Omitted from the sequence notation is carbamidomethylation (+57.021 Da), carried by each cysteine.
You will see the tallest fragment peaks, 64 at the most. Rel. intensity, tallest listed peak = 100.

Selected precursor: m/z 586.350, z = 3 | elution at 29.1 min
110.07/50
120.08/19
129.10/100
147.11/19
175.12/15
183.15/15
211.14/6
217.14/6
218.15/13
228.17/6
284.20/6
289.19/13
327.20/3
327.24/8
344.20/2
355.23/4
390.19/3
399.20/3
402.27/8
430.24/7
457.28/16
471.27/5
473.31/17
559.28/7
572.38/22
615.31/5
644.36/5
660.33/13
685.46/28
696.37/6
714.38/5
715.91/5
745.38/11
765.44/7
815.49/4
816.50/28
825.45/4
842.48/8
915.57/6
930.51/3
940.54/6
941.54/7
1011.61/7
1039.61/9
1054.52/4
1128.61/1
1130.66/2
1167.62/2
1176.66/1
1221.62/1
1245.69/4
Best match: KVVGKDTNVMLVALAAK 99%
Chemical formula: C78H141N21O22S; Calculated mass: 1756.0281 Da; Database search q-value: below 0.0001; Protein's organism: Homo sapiens
Identified fragments: 147.11: y1 +K; 218.15: y2 +A; 289.19: y3 +A; 402.27: y4 +L; 473.31: y5 +A; 572.38: y6 +V; 685.46: y7 +L; 816.50: y8 +M; 915.57: y9 +V; 1130.66: y11 +TN; 1245.69: y12 +D; 715.91: y14^2 +GK; 765.44: y15^2 +V; 228.17: b2 +KV; 327.24: b3 +V; 842.48: b8; 941.54: b9 +V; 471.27: b9^2; 129.10: y1-H2O; 211.14: b2-NH3; 825.45: b8-NH3; 284.20: internal-LVA; 327.20: internal-ALAA; 344.20: internal-VML; 355.23: internal-VALA

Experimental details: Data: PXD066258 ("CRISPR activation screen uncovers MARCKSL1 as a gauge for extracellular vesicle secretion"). Species sampled: Homo sapiens. Enzymatic digestion was performed using trypsin. Fragmentation type: HCD.